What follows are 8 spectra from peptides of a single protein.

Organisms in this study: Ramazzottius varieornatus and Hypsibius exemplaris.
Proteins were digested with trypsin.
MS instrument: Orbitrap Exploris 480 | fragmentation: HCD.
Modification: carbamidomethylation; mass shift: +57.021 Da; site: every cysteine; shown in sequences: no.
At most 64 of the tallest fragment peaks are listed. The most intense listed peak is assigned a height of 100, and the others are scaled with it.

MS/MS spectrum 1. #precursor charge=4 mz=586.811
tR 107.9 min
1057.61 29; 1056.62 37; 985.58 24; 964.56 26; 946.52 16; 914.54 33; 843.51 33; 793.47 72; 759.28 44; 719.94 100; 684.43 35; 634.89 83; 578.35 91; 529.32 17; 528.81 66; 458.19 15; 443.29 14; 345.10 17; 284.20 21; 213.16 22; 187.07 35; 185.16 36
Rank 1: DADDDNLFAVLVAAAGKNTPAKK [very strong, 99%]
What each peak is:
1057.61 29 (?); 1056.62 37 (y11); 985.58 24 (y10); 964.56 26 (y19^2); 946.52 16 (?); 914.54 33 (y9); 843.51 33 (y8); 793.47 72 (y16^2); 759.28 44 (b7); 719.94 100 (y15^2); 684.43 35 (y14^2); 634.89 83 (y13^2); 578.35 91 (y12^2); 529.32 17 (y16^3); 528.81 66 (y11^2); 458.19 15 (int(DDNL)); 443.29 14 (y4); 345.10 17 (int(DDN)); 284.20 21 (int(AVL)); 213.16 22 (int(VL)); 187.07 35 (b2); 185.16 36 (int(VL-CO))

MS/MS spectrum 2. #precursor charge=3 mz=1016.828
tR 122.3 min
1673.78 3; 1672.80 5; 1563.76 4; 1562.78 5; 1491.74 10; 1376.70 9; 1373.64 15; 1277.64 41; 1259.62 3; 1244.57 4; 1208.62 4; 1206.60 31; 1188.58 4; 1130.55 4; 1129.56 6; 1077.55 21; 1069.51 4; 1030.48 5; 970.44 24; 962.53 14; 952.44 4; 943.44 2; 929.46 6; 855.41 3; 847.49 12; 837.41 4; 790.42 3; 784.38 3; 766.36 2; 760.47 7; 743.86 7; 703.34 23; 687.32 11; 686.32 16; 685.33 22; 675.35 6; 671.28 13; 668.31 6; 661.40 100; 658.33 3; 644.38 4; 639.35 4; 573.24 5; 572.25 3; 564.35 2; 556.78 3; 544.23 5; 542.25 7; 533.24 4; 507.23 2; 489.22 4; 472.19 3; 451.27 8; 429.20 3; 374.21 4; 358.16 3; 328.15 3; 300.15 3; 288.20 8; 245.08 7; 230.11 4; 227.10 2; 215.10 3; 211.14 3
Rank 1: TIGNM[+15.9949]GLPETVDELADVAEDDSVPLYIR [very strong, 99%]
What each peak is:
1673.78 3 (?); 1672.80 5 (b16); 1563.76 4 (?); 1562.78 5 (y14); 1491.74 10 (y13); 1376.70 9 (y12); 1373.64 15 (b13); 1277.64 41 (y11); 1259.62 3 (y11-H2O); 1244.57 4 (b12); 1208.62 4 (?); 1206.60 31 (y10); 1188.58 4 (y10-H2O); 1130.55 4 (?); 1129.56 6 (b11); 1077.55 21 (y9); 1069.51 4 (?); 1030.48 5 (b10); 970.44 24 (?); 962.53 14 (y8); 952.44 4 (?); 943.44 2 (?); 929.46 6 (b9); 855.41 3 (?); 847.49 12 (y7); 837.41 4 (?); 790.42 3 (?); 784.38 3 (?); 766.36 2 (?); 760.47 7 (y6); 743.86 7 (?); 703.34 23 (b7); 687.32 11 (?); 686.32 16 (b7-NH3); 685.33 22 (b7-H2O); 675.35 6 (a7); 671.28 13 (int(PETVDE)); 668.31 6 (?); 661.40 100 (y5); 658.33 3 (?); 644.38 4 (y5-NH3); 639.35 4 (b7-CH4SO); 573.24 5 (b6-NH3); 572.25 3 (b6-H2O); 564.35 2 (y4); 556.78 3 (?); 544.23 5 (?); 542.25 7 (int(PETVD)); 533.24 4 (b5); 507.23 2 (?); 489.22 4 (?); 472.19 3 (?); 451.27 8 (y3); 429.20 3 (int(DELA)); 374.21 4 (int(PLY)); 358.16 3 (int(DEL)); 328.15 3 (int(PET)); 300.15 3 (int(LAD)); 288.20 8 (y2); 245.08 7 (int(DE)); 230.11 4 (?); 227.10 2 (int(PE)); 215.10 3 (int(VD)); 211.14 3 (int(LP))

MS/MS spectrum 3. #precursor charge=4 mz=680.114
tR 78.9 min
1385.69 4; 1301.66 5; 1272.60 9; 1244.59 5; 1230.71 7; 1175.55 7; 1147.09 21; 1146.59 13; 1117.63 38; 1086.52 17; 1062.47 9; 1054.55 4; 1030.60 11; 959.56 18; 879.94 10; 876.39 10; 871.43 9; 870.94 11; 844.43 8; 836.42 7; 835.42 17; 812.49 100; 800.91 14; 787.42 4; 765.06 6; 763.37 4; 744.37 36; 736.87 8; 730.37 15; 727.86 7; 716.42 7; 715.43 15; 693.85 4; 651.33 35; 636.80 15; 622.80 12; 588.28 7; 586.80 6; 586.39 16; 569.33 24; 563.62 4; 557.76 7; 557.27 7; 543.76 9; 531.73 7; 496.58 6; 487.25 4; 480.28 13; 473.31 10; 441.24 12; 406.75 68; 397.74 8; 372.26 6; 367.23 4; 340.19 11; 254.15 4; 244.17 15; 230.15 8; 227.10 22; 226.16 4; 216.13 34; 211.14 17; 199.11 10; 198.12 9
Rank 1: SKPLPSPHAEQEWISAFPEITKPK [very strong, 99%]
What each peak is:
1385.69 4 (?); 1301.66 5 (b12); 1272.60 9 (?); 1244.59 5 (?); 1230.71 7 (y11); 1175.55 7 (?); 1147.09 21 (y20^2+i); 1146.59 13 (y20^2); 1117.63 38 (y10); 1086.52 17 (?); 1062.47 9 (?); 1054.55 4 (y18^2); 1030.60 11 (y9); 959.56 18 (y8); 879.94 10 (b16^2); 876.39 10 (?); 871.43 9 (b16-NH3^2); 870.94 11 (b16-H2O^2); 844.43 8 (b15^2); 836.42 7 (?); 835.42 17 (b15-H2O^2); 812.49 100 (y7); 800.91 14 (b14^2); 787.42 4 (?); 765.06 6 (?); 763.37 4 (?); 744.37 36 (b13^2); 736.87 8 (?); 730.37 15 (?); 727.86 7 (?); 716.42 7 (?); 715.43 15 (y6); 693.85 4 (?); 651.33 35 (b12^2); 636.80 15 (?); 622.80 12 (?); 588.28 7 (?); 586.80 6 (b11^2); 586.39 16 (y5); 569.33 24 (int(PEITK)); 563.62 4 (?); 557.76 7 (?); 557.27 7 (int(QEWI)); 543.76 9 (?); 531.73 7 (?); 496.58 6 (b13^3); 487.25 4 (int(FPEI)); 480.28 13 (y8^2); 473.31 10 (y4); 441.24 12 (int(PEIT)); 406.75 68 (y7^2); 397.74 8 (y7-H2O^2); 372.26 6 (y3); 367.23 4 (?); 340.19 11 (int(PEI)); 254.15 4 (?); 244.17 15 (y2); 230.15 8 (int(TK)); 227.10 22 (int(PE)); 226.16 4 (y2-H2O); 216.13 34 (b2); 211.14 17 (int(PL)); 199.11 10 (b2-NH3); 198.12 9 (b2-H2O)

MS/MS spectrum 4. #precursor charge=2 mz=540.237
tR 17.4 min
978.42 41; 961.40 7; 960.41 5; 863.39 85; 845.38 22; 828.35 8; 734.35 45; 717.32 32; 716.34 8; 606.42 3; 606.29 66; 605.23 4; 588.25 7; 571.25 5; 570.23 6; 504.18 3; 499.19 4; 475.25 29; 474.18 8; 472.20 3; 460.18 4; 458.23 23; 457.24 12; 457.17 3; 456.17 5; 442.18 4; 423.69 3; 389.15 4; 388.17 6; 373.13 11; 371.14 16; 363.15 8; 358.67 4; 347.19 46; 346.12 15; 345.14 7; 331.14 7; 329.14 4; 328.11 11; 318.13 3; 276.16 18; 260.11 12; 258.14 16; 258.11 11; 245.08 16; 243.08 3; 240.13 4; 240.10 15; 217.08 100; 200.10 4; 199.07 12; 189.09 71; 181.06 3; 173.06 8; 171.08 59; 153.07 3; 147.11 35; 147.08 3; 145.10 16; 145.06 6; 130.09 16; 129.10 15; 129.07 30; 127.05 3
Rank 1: TDEQMQAEK [very strong, 99%]
What each peak is:
978.42 41 (y8); 961.40 7 (y8-NH3); 960.41 5 (y8-H2O); 863.39 85 (y7); 845.38 22 (y7-H2O); 828.35 8 (?); 734.35 45 (y6); 717.32 32 (y6-NH3); 716.34 8 (y6-H2O); 606.42 3 (?); 606.29 66 (y5); 605.23 4 (b5); 588.25 7 (?); 571.25 5 (?); 570.23 6 (?); 504.18 3 (?); 499.19 4 (?); 475.25 29 (y4); 474.18 8 (b4); 472.20 3 (?); 460.18 4 (int(MQAE)); 458.23 23 (y4-NH3); 457.24 12 (y4-H2O); 457.17 3 (?); 456.17 5 (b4-H2O); 442.18 4 (?); 423.69 3 (y7-NH3^2); 389.15 4 (int(EQM)); 388.17 6 (int(QMQ)); 373.13 11 (int(DEQ)); 371.14 16 (int(EQM-H2O)); 363.15 8 (?); 358.67 4 (y6-H2O^2); 347.19 46 (y3); 346.12 15 (b3); 345.14 7 (?); 331.14 7 (int(MQA)); 329.14 4 (int(QAE)); 328.11 11 (b3-H2O); 318.13 3 (a3); 276.16 18 (y2); 260.11 12 (int(QM)); 258.14 16 (y2-H2O); 258.11 11 (int(EQ)); 245.08 16 (int(DE)); 243.08 3 (?); 240.13 4 (?); 240.10 15 (int(EQ-H2O)); 217.08 100 (b2); 200.10 4 (int(QA)); 199.07 12 (b2-H2O); 189.09 71 (a2); 181.06 3 (?); 173.06 8 (?); 171.08 59 (?); 153.07 3 (?); 147.11 35 (y1); 147.08 3 (?); 145.10 16 (?); 145.06 6 (?); 130.09 16 (y1-NH3); 129.10 15 (y1-H2O); 129.07 30 (?); 127.05 3 (?)

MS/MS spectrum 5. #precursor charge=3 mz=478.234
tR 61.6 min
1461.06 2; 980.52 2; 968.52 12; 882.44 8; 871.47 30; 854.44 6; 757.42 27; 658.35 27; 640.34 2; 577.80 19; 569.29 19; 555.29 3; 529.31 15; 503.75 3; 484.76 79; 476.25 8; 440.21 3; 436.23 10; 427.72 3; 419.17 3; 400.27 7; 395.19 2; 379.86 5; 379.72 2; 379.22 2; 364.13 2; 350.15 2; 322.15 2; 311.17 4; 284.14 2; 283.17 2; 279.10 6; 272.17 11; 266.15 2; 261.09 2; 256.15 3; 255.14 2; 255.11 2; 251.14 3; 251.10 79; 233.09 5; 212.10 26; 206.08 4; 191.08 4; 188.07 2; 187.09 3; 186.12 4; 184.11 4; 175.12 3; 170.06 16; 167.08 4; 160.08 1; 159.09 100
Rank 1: DYWPNVEEKPR [very strong, 99%]
What each peak is:
1461.06 2 (?); 980.52 2 (?); 968.52 12 (y8); 882.44 8 (?); 871.47 30 (y7); 854.44 6 (y7-NH3); 757.42 27 (y6); 658.35 27 (y5); 640.34 2 (y5-H2O); 577.80 19 (y9^2); 569.29 19 (y9-NH3^2); 555.29 3 (?); 529.31 15 (y4); 503.75 3 (?); 484.76 79 (y8^2); 476.25 8 (y8-NH3^2); 440.21 3 (int(PNVE)); 436.23 10 (y7^2); 427.72 3 (y7-NH3^2); 419.17 3 (?); 400.27 7 (y3); 395.19 2 (?); 379.86 5 (?); 379.72 2 (?); 379.22 2 (y6^2); 364.13 2 (?); 350.15 2 (int(YW)); 322.15 2 (int(YW-CO)); 311.17 4 (int(PNV)); 284.14 2 (int(WP)); 283.17 2 (?); 279.10 6 (b2); 272.17 11 (y2); 266.15 2 (?); 261.09 2 (b2-H2O); 256.15 3 (?); 255.14 2 (y2-NH3); 255.11 2 (?); 251.14 3 (?); 251.10 79 (a2); 233.09 5 (?); 212.10 26 (int(PN)); 206.08 4 (?); 191.08 4 (?); 188.07 2 (?); 187.09 3 (?); 186.12 4 (?); 184.11 4 (int(PN-CO)); 175.12 3 (y1); 170.06 16 (?); 167.08 4 (?); 160.08 1 (?); 159.09 100 (immonium W)

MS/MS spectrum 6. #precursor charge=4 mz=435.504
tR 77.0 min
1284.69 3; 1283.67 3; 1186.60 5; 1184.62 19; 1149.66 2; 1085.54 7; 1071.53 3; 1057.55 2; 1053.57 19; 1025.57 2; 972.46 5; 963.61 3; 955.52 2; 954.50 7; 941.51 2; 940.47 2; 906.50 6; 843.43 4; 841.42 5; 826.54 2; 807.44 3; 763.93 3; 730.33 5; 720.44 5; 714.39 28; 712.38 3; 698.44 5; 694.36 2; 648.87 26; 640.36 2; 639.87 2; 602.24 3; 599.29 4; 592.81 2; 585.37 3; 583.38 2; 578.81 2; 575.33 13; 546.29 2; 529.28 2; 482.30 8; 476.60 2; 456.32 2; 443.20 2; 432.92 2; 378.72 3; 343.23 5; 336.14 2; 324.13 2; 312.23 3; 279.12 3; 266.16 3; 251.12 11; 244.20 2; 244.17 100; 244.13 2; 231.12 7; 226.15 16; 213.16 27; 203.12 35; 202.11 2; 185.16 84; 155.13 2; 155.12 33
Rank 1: VLVMFGEHKIEIVPK [very strong, 99%]
What each peak is:
1284.69 3 (?); 1283.67 3 (b11); 1186.60 5 (?); 1184.62 19 (?); 1149.66 2 (y10); 1085.54 7 (?); 1071.53 3 (?); 1057.55 2 (?); 1053.57 19 (?); 1025.57 2 (?); 972.46 5 (?); 963.61 3 (y8); 955.52 2 (?); 954.50 7 (?); 941.51 2 (?); 940.47 2 (?); 906.50 6 (?); 843.43 4 (?); 841.42 5 (?); 826.54 2 (y7); 807.44 3 (?); 763.93 3 (y13^2); 730.33 5 (?); 720.44 5 (?); 714.39 28 (y12^2); 712.38 3 (?); 698.44 5 (y6); 694.36 2 (?); 648.87 26 (y11^2); 640.36 2 (y11-NH3^2); 639.87 2 (y11-H2O^2); 602.24 3 (?); 599.29 4 (?); 592.81 2 (?); 585.37 3 (y5); 583.38 2 (?); 578.81 2 (?); 575.33 13 (y10^2); 546.29 2 (?); 529.28 2 (?); 482.30 8 (y8^2); 476.60 2 (y12^3); 456.32 2 (y4); 443.20 2 (?); 432.92 2 (y11^3); 378.72 3 (?); 343.23 5 (y3); 336.14 2 (int(MFG)); 324.13 2 (int(GEH)); 312.23 3 (b3); 279.12 3 (int(MF)); 266.16 3 (int(HK)); 251.12 11 (int(MF-CO)); 244.20 2 (?); 244.17 100 (y2); 244.13 2 (?); 231.12 7 (int(VM)); 226.15 16 (y2-H2O); 213.16 27 (b2); 203.12 35 (int(VM-CO)); 202.11 2 (?); 185.16 84 (a2); 155.13 2 (?); 155.12 33 (?)

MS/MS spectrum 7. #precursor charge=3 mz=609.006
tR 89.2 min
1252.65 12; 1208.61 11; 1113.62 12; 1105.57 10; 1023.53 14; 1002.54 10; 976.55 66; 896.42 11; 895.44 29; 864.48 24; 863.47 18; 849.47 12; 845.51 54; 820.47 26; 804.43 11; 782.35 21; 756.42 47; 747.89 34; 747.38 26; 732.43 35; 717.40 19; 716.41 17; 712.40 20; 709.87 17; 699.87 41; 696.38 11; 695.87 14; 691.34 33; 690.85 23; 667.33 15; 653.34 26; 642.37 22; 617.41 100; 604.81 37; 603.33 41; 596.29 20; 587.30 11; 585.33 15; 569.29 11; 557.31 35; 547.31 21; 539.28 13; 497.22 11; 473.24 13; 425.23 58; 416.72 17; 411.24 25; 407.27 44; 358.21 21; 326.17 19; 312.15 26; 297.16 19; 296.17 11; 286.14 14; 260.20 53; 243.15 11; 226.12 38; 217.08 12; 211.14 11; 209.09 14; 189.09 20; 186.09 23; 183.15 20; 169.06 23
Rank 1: ANKIDGLHMIDPIFLK [very strong, 99%]
What each peak is:
1252.65 12 (?); 1208.61 11 (b11); 1113.62 12 (y9); 1105.57 10 (?); 1023.53 14 (?); 1002.54 10 (?); 976.55 66 (y8); 896.42 11 (?); 895.44 29 (?); 864.48 24 (?); 863.47 18 (?); 849.47 12 (b8); 845.51 54 (y7); 820.47 26 (y14^2); 804.43 11 (?); 782.35 21 (?); 756.42 47 (y13^2); 747.89 34 (?); 747.38 26 (?); 732.43 35 (y6); 717.40 19 (?); 716.41 17 (?); 712.40 20 (b7); 709.87 17 (b13^2); 699.87 41 (y12^2); 696.38 11 (?); 695.87 14 (?); 691.34 33 (?); 690.85 23 (?); 667.33 15 (?); 653.34 26 (b12^2); 642.37 22 (y11^2); 617.41 100 (y5); 604.81 37 (b11^2); 603.33 41 (p-NH3^3); 596.29 20 (b11-NH3^2); 587.30 11 (?); 585.33 15 (y15^3); 569.29 11 (?); 557.31 35 (y9^2); 547.31 21 (?); 539.28 13 (?); 497.22 11 (int(HMID)); 473.24 13 (int(DPIF)); 425.23 58 (b8^2); 416.72 17 (b8-NH3^2); 411.24 25 (?); 407.27 44 (y3); 358.21 21 (y6-NH3^2); 326.17 19 (int(IDP)); 312.15 26 (?); 297.16 19 (b3-NH3); 296.17 11 (b3-H2O); 286.14 14 (int(IDG)); 260.20 53 (y2); 243.15 11 (int(NK)); 226.12 38 (?); 217.08 12 (?); 211.14 11 (int(PI)); 209.09 14 (?); 189.09 20 (?); 186.09 23 (b2); 183.15 20 (int(PI-CO)); 169.06 23 (b2-NH3)

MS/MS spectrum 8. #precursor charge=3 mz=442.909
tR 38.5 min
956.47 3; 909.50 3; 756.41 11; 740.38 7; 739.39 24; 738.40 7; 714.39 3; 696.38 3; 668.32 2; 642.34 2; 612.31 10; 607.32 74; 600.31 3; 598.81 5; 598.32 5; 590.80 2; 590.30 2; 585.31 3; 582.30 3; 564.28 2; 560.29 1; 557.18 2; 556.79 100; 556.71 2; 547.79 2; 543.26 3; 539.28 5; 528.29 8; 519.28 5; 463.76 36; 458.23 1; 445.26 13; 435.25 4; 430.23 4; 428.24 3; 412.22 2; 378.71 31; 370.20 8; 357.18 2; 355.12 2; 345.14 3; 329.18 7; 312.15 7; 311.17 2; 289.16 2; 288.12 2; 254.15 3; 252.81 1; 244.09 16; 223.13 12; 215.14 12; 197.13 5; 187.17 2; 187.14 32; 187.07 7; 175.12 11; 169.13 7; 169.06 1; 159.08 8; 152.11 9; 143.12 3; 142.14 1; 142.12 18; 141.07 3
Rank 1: LTGEGLPVDNRR [very strong, 99%]
What each peak is:
956.47 3 (?); 909.50 3 (?); 756.41 11 (y6); 740.38 7 (?); 739.39 24 (y6-NH3); 738.40 7 (y6-H2O); 714.39 3 (?); 696.38 3 (?); 668.32 2 (?); 642.34 2 (?); 612.31 10 (?); 607.32 74 (y11^2); 600.31 3 (?); 598.81 5 (y11-H2O^2+i); 598.32 5 (y11-H2O^2); 590.80 2 (?); 590.30 2 (?); 585.31 3 (?); 582.30 3 (int(PVDNR)); 564.28 2 (?); 560.29 1 (y4); 557.18 2 (?); 556.79 100 (y10^2); 556.71 2 (?); 547.79 2 (y10-H2O^2); 543.26 3 (y4-NH3); 539.28 5 (?); 528.29 8 (y9^2); 519.28 5 (y9-H2O^2); 463.76 36 (y8^2); 458.23 1 (b5); 445.26 13 (y3); 435.25 4 (y7^2); 430.23 4 (a5); 428.24 3 (y3-NH3); 412.22 2 (?); 378.71 31 (y6^2); 370.20 8 (y6-NH3^2); 357.18 2 (int(GEGL)); 355.12 2 (?); 345.14 3 (int(TGEG)); 329.18 7 (?); 312.15 7 (int(PVD)); 311.17 2 (?); 289.16 2 (?); 288.12 2 (int(TGE)); 254.15 3 (b3-H2O); 252.81 1 (?); 244.09 16 (int(GEG)); 223.13 12 (y3^2); 215.14 12 (b2); 197.13 5 (b2-H2O); 187.17 2 (?); 187.14 32 (a2); 187.07 7 (int(GE)); 175.12 11 (y1); 169.13 7 (?); 169.06 1 (int(GE-H2O)); 159.08 8 (int(TG)); 152.11 9 (?); 143.12 3 (?); 142.14 1 (?); 142.12 18 (?); 141.07 3 (int(TG-H2O))

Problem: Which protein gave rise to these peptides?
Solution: Vitellogenin (RvY_01073-1, A0A1D1UL42, Ramazzottius varieornatus).